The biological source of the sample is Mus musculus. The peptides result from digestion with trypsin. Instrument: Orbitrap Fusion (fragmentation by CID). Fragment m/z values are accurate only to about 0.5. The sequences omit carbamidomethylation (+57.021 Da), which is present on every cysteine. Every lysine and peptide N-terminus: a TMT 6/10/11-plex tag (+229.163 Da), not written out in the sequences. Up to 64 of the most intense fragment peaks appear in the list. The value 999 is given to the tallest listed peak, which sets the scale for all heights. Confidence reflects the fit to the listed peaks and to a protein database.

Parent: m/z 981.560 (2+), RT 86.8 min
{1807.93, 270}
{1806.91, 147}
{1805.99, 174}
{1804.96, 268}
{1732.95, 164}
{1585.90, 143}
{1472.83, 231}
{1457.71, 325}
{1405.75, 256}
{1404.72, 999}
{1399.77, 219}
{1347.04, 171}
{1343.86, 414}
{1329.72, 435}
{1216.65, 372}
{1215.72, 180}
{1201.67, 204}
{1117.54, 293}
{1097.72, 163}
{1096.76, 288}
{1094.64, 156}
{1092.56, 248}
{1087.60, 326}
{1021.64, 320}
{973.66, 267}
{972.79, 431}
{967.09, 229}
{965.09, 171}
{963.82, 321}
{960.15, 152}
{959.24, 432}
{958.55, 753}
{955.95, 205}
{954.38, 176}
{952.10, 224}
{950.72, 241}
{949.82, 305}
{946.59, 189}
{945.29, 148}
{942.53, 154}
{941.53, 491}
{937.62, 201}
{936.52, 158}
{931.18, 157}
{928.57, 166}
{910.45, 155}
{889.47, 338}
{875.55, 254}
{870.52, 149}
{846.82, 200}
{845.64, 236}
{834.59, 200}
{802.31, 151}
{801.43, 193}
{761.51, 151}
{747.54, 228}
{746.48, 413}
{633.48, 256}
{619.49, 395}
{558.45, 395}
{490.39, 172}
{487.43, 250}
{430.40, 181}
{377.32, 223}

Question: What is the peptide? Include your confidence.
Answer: FLEQQNQVLQT(+27.99)K
Estimated confidence: strong, 90%

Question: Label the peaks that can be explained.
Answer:
b1+ 377.32
y6++ or y2-H2O+ 487.43
b2+ 490.39
b3+ 619.49
y3+ 633.48
y4+ 746.48
y5+ 845.64
b5+ 875.55
parent-H2O++ 972.79
y7+ 1087.60
b7+ 1117.54
y8+ 1215.72
b8+ 1216.65
b9+ 1329.72
y9+ 1343.86
b10+ 1457.71
y10+ 1472.83
y11+ 1585.90

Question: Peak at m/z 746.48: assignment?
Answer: m/z 746.48 is identified as y4+, representing the last 4 residues (LQTK), charge 1+.

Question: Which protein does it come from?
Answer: Keratin, type II cytoskeletal 73 (Krt73, Q6NXH9), residues 151 to 162; it is shared, with other genes numbering 6.

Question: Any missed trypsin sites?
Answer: None.

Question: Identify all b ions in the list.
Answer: b1, b2, b3, b5, b7, b8, b9 and b10.